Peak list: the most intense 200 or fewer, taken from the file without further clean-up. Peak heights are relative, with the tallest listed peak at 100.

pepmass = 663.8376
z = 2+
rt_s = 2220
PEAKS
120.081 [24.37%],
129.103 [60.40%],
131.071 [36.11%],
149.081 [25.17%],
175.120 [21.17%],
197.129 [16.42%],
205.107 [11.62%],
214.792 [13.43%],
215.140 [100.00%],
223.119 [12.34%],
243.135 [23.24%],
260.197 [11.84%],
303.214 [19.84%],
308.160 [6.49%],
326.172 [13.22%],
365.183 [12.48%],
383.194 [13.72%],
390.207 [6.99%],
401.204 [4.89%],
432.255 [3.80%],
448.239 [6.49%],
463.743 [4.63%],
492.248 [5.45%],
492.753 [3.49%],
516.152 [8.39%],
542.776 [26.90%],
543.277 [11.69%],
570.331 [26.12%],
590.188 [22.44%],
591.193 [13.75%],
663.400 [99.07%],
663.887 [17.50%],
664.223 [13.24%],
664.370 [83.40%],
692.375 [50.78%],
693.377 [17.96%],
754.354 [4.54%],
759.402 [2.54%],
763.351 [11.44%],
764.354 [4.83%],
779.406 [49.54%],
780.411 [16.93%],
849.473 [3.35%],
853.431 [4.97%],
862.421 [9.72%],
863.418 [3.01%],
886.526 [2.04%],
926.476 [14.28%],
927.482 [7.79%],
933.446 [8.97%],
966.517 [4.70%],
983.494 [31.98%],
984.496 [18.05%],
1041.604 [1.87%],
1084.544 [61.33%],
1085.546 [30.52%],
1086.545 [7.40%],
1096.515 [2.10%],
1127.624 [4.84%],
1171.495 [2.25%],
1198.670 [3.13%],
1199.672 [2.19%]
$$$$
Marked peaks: 120.081 = imm(F), 175.120 = y1, 215.140 = a2, 243.135 = b2, 303.214 = y2, 326.172 = b3-18, 383.194 = b4-18, 390.207 = y6(2+), 401.204 = b4, 432.255 = y3, 463.743 = y7(2+), 492.248 = y8(2+), 492.753 = y8(2+) M+1, 542.776 = y9(2+), 543.277 = y9(2+) M+1, 692.375 = y5, 693.377 = y5 M+1, 779.406 = y6, 780.411 = y6 M+1, 926.476 = y7, 927.482 = y7 M+1, 983.494 = y8, 984.496 = y8 M+1, 1084.544 = y9, 1085.546 = y9 M+1, 1086.545 = y9 M+2
Sequences that fit:
  EITGFSPYEKR, probability 99%
Formula: C60H91N15O19
Calculated mass: 1325.6616 Da
Precursor error: -0.7 ppm
Intensity explained: 51%
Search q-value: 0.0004
Protein: 60S ribosomal protein L36 (PF3D7_1109900, Q8I713)
Protein positions: 50-60
Neutral mass: 1325.661 Da

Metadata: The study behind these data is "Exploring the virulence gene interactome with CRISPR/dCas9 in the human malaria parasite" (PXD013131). The specimen is from Plasmodium falciparum 3D7. The sample: strain: 3D7. For digestion, trypsin was used. Which instrument and fragmentation? Q Exactive HF-X and HCD.